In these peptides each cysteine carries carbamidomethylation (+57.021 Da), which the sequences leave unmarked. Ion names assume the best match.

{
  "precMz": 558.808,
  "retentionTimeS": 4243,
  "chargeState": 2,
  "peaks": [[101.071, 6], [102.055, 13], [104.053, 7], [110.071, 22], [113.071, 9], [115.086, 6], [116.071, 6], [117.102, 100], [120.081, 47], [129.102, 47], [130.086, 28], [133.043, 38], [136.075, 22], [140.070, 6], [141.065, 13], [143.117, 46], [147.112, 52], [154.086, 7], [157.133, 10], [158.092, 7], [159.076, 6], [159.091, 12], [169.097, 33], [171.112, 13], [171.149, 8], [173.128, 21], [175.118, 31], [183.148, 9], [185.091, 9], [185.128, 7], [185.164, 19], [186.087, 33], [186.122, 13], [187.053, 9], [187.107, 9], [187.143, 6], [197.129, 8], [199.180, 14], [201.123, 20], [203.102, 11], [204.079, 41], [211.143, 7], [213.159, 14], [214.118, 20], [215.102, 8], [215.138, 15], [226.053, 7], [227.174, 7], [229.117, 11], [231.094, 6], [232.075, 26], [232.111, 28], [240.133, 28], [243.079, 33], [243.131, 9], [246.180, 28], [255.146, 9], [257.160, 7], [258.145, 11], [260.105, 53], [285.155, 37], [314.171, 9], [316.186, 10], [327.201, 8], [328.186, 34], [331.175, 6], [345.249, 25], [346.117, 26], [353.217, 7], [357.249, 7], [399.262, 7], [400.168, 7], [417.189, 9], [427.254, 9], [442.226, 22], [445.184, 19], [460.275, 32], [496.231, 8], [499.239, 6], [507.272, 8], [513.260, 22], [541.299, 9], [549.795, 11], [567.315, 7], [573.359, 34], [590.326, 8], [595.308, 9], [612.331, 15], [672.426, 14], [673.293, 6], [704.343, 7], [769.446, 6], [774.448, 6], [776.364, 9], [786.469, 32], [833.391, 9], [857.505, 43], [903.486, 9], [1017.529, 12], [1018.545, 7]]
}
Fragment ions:
m/z 147.112: y1+
m/z 246.180: y2+
m/z 345.249: y3+
m/z 460.275: y4+
m/z 573.359: y5+
m/z 672.426: y6+
m/z 786.469: y7+
m/z 857.505: y8+
m/z 1017.529: y9+
m/z 260.105: b2+
m/z 445.184: b4+
m/z 129.102: y1-H2O+
m/z 130.086: y1-NH3+
m/z 769.446: y7-NH3+
m/z 232.111: a2+
m/z 417.189: a4+
m/z 549.795: p-H2O++
m/z 285.155: internal-ANV
m/z 314.171: internal-DVV
m/z 327.201: internal-NVL
m/z 328.186: internal-VLD
m/z 346.117: internal-CAN
m/z 427.254: internal-VLDV
m/z 442.226: internal-NVLD
m/z 133.043: imm(C(cam))
Likeliest peptide: VCANVLDVVK, 0.99
Chemical formula: C48H85N13O15S; Share of listed intensity explained: 38%; Protein match: Bifunctional inhibitor/lipid-transfer protein/seed storage 2S albumin superfamily protein (MQD22.2, Q9FJS1); Residues: 56-65; Species: Arabidopsis thaliana; Observed mass: 1115.601 Da; Order not fixed by the main ion series: none

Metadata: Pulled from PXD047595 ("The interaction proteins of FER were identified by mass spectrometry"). In terms of species, the sample is from Arabidopsis thaliana. The sample: genotype: FER-GFP transgenic; treatment: FER-GFP pull-down. Enzymatic digestion was performed using trypsin. Acquisition details: instrument Q Exactive Plus, fragmentation HCD.